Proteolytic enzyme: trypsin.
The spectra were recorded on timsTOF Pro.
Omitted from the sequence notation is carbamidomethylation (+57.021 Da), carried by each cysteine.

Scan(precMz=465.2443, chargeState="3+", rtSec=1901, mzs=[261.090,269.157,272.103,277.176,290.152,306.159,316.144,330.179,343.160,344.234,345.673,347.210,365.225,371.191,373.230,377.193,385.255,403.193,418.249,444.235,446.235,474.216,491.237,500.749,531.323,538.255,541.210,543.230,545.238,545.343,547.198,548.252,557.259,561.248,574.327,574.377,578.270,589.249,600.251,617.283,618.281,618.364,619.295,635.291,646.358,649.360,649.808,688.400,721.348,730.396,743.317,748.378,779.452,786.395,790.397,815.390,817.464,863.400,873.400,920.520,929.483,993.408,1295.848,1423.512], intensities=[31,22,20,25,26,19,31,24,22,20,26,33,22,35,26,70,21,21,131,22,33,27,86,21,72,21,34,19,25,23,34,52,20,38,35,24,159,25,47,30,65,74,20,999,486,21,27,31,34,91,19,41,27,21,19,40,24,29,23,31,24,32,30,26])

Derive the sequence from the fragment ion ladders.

With a charge of 3+, the precursor at m/z 465.2443 amounts to 1392.711 Da as a neutral molecule.

y ions read from the C-terminal end; the starting point is water plus a proton (19.018):
y2 306.159: +287.141 = maybe M + R, or T + W; order not shown
y3 377.193: +71.034 = A
y4 491.237: +114.044 = N
y5 578.270: +87.033 = S
y6 635.291: +57.021 = G
y7 748.378: +113.087 = L/I
y8 863.400: +115.022 = D
From the final y ion to the whole peptide (MH+): 530.32 = a stretch of undetermined residues

b ladder, read from the N-terminal end, beginning with a proton (1.007):
b(n) 347.210: +346.203 = a stretch of undetermined residues
b(n) 418.249: +71.039 = A
b(n) 531.323: +113.074 = L/I
b(n) 646.358: +115.035 = D

So far the sequence reads {346.203}ALDLGSNA{287.141}, with masses in place of the unread parts. Mass does not tell L from I, so L stands for either.

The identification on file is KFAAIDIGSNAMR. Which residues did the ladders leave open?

346.203 = KFA (calculated 346.200)
287.141 = MR (calculated 287.142)
The peptide's calculated mass is 1392.718 Da.

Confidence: very strong
Peak identities:
m/z 306.16: y2 +MR
m/z 377.19: y3 +A
m/z 491.24: y4 +N
m/z 578.27: y5 +S
m/z 635.29: y6 +G
m/z 748.38: y7 +I
m/z 863.40: y8 +D
m/z 347.21: b3 +KFA
m/z 418.25: b4 +A
m/z 531.32: b5 +I
m/z 646.36: b6 +D
m/z 474.22: y4-NH3
m/z 561.25: y5-NH3
m/z 617.28: y6-H2O
m/z 330.18: b3-NH3
m/z 500.75: b10-NH3^2+
m/z 618.36: a6
m/z 371.19: internal AAID